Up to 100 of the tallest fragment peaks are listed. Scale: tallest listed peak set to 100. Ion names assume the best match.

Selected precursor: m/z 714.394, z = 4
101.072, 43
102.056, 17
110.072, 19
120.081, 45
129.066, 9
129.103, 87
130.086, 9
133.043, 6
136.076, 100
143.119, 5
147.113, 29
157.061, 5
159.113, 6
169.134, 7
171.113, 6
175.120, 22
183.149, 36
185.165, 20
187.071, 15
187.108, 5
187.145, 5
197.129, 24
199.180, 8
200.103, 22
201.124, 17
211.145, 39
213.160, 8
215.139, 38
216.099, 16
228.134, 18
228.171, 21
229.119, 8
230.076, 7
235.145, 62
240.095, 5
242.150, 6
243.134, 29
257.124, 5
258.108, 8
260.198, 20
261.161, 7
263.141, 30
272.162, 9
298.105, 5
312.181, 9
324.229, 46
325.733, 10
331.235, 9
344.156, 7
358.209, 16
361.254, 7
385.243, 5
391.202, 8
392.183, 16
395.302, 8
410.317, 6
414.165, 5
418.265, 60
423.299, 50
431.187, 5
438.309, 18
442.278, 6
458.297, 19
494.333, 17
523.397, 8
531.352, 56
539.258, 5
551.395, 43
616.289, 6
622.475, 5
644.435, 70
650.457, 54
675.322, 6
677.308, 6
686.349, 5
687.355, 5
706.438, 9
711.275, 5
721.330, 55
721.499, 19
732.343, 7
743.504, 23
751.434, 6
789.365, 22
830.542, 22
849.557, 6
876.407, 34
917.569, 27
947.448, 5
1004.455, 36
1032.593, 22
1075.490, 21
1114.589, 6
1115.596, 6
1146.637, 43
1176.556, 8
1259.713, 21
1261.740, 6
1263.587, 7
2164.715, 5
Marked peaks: 101.072 imm Q, 102.056 imm E, 129.103 y1-H2O, 130.086 y1-NH3, 147.113 y1, 201.124 y4-NH3++, 211.145 b2-NH3, 228.171 b2, 260.198 y2, 272.162 internal-ISA, 324.229 internal-PIL, 325.733 b6++, 331.235 y3, 344.156 internal-SQQ, 361.254 b7++, 385.243 internal-IISA, 410.317 a4, 418.265 y4, 423.299 internal-VPIL, 431.187 internal-SSQQ, 438.309 b4, 494.333 internal-PILVA, 523.397 a5, 531.352 y5, 551.395 b5, 644.435 y6, 650.457 b6, 721.499 b7, 743.504 y7, 830.542 y8, 849.557 b8, 917.569 y9, 1032.593 y10, 1146.637 y11, 1259.713 y12
Top candidate: KVPILVAQEGESSQQLNDSSVIISALK isolated at M+1 - 0.85
Calculated monoisotopic mass: 2852.5495 Da | Bond coverage: 18 of 26 | Protein: Prostaglandin E synthase 2 (PTGES2, Q9H7Z7) | Order not fixed by the main ion series: K1-V2, P3-I4, E9-Q15

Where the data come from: The biological material was derived from Homo sapiens. Experimental condition: material: kidney tissue; method: LC-MS/MS, Q Exactive HF. The protein sample was treated with trypsin for digestion. Dissociation method: HCD.